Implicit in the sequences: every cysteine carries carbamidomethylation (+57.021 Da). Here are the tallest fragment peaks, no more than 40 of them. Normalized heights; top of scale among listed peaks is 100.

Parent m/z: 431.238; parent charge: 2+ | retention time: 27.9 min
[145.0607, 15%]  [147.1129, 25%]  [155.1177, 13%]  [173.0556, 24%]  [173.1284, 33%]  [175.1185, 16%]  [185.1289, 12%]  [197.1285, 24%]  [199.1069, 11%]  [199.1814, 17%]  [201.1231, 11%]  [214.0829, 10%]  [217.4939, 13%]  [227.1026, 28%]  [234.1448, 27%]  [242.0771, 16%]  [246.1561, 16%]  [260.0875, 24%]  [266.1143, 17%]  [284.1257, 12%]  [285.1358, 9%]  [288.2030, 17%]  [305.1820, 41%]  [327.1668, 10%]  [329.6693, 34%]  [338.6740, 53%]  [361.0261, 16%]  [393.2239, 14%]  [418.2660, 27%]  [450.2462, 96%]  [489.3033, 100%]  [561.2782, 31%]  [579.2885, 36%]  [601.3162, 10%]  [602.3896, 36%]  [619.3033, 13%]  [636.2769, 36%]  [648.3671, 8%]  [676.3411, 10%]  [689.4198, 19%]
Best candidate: DGSIAIASK (high, 99%)
Modifications: none
Chemical formula: C36H64N10O14
Theoretical neutral mass: 860.4603 Da
Share of listed intensity explained: 37%
Bond coverage: 7 of 8
Protein's organism: Bos taurus
Measured neutral mass: 860.461 Da
Stretches of unproven order: D1-G2
Identified fragments: a2 (145.0607); y1 (147.1129); b2 (173.0556); y4-NH3++ (201.1231); y2 (234.1448); b3-H2O (242.0771); b3 (260.0875); y3 (305.1820); y4 (418.2660); y5 (489.3033); y6 (602.3896); y7 (689.4198)

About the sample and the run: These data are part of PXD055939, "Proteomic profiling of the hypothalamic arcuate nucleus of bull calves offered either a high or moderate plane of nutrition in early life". The material is from Bos taurus. Conditions of this sample: material: hypothalamic arcuate nucleus. The protease used was trypsin. For these measurements the instrument was Q Exactive HF and fragmentation was done by HCD.